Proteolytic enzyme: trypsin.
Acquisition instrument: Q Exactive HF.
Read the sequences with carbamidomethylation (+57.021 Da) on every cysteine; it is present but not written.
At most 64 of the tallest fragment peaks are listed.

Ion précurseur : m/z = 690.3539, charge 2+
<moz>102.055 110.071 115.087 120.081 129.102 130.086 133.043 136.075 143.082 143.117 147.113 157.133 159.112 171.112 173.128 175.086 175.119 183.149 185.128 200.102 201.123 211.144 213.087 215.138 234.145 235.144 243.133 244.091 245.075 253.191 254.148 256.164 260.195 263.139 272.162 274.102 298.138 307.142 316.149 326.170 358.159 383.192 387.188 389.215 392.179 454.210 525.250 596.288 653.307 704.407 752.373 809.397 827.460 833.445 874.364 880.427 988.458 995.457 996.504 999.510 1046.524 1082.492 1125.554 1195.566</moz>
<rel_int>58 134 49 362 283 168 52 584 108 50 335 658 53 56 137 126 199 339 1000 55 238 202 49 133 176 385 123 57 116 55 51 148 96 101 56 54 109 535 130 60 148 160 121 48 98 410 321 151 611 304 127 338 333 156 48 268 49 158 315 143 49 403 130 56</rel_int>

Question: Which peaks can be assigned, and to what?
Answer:
int(AA-CO): 115.087
Imm-F: 120.081
y1-H2O: 129.102
y1-NH3: 130.086
Imm-C(cam): 133.043
int(AA): 143.082
y1: 147.113
a2: 157.133
int(IS-CO): 173.128
b2: 185.128
int(GAA): 200.102
int(IS): 201.123
int(DAG): 244.091
int(AIS-H2O): 254.148
int(AIS): 272.162
int(SDA): 274.102
int(ISD-H2O): 298.138
y2: 307.142
int(ISD): 316.149
int(AISD): 387.188
y3: 454.210
y4: 525.250
y5: 596.288
y6: 653.307
y7: 752.373
y8: 809.397
y9: 880.427
y10: 995.457
y11: 1082.492
y12: 1195.566

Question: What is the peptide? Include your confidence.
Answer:
  LAISDAGVGAAFCK: 99%

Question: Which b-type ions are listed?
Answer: b2.